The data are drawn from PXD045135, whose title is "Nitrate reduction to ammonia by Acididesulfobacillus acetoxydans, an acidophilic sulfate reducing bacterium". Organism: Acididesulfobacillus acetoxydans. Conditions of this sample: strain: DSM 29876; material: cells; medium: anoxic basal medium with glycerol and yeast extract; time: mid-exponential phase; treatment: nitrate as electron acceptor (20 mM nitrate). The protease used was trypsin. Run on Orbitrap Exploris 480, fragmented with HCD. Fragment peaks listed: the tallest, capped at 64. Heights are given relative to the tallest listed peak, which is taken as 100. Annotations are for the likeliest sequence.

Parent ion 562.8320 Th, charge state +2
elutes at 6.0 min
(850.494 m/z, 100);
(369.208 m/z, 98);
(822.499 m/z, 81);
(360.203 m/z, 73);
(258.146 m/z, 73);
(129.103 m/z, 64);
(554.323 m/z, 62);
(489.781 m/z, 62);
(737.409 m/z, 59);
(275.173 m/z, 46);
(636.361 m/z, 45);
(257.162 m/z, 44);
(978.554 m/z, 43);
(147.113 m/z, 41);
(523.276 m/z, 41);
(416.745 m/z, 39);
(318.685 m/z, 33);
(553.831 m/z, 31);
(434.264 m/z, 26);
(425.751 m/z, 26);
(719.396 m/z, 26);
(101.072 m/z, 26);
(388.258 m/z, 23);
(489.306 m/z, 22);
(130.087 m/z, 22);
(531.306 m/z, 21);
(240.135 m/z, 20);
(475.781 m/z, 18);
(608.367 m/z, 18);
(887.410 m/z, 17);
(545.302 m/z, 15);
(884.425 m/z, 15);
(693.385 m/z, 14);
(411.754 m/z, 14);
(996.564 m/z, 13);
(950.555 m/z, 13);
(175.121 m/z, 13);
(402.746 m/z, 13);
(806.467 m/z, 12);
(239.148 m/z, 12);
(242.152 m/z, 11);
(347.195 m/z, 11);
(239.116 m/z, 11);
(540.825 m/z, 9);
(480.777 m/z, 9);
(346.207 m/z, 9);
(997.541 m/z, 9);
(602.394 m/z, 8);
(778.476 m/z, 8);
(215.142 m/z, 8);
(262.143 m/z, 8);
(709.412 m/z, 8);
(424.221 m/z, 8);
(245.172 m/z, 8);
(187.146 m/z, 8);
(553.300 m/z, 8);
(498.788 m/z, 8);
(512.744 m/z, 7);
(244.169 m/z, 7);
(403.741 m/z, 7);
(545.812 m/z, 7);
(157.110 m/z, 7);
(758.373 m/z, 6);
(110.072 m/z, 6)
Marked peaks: 147.113: y1, 275.173: y2, 388.258: y3, 489.306: y4, 602.394: y5, 523.276: b4, 262.143: b4^2+, 636.361: b5, 318.685: b5^2+, 737.409: b6, 369.208: b6^2+, 850.494: b7, 425.751: b7^2+, 978.554: b8, 489.781: b8^2+, 129.103: y1-H2O, 130.087: y1-NH3, 257.162: y2-H2O, 258.146: y2-NH3, 950.555: y8-H2O, 475.781: y8-H2O^2+, 719.396: b6-H2O, 360.203: b6-H2O^2+, 416.745: b7-H2O^2+, 480.777: b8-H2O^2+, 608.367: a5, 709.412: a6, 822.499: a7, 553.831: precursor-H2O^2+, 554.323: precursor-NH3^2+, 187.146: int(LT-CO), 215.142: int(LT), 239.116: int(TH), 242.152: int(IQ), 101.072: immonium Q, 110.072: immonium H
Peptide matches:
  RQTHLTIQK (high)
Modifications: none
Monoisotopic mass: 1123.6462 Da
Intensity explained: 80%
Bonds covered: 5 of 8
From protein: Leucine--tRNA ligase (leuS, A0A8S0VVF4)
Organism: Acididesulfobacillus acetoxydans